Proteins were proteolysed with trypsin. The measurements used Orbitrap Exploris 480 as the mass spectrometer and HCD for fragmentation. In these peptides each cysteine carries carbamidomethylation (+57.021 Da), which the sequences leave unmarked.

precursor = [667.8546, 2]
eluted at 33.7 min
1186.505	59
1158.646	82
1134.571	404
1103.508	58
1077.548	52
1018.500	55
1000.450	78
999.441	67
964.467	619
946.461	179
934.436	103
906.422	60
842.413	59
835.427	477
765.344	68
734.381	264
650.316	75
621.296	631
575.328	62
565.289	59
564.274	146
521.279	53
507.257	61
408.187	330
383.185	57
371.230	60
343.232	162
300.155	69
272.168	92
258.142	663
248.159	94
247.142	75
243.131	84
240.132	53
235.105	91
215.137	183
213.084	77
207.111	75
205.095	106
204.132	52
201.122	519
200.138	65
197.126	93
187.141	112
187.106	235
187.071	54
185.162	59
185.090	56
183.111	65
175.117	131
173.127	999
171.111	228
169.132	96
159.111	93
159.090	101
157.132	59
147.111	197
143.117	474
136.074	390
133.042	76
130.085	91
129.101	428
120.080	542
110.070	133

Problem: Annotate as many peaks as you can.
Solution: 147.111 y1, 248.159 y2, 408.187 y3, 507.257 y4, 564.274 y5, 621.296 y6, 734.381 y7, 835.427 y8, 964.467 y9, 1077.548 y10, 1134.571 y11, 201.122 b2, 258.142 b3, 129.101 y1-18, 130.085 y1-17, 946.461 y9-18, 183.111 b2-18, 240.132 b3-18, 173.127 a2, 143.117 int LG-28, 171.111 int LG, 187.141 int TL-28, 197.126 int TL-18, 215.137 int TL, 243.131 int IE, 300.155 int GIE, 133.042 Imm-C(cam)

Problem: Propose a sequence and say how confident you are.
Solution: SLGIETLGGVCTK (high, 99%)

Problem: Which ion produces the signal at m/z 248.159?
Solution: m/z: 248.159 | Ion: y2 | Description: the last 2 residues (TK), charge 1+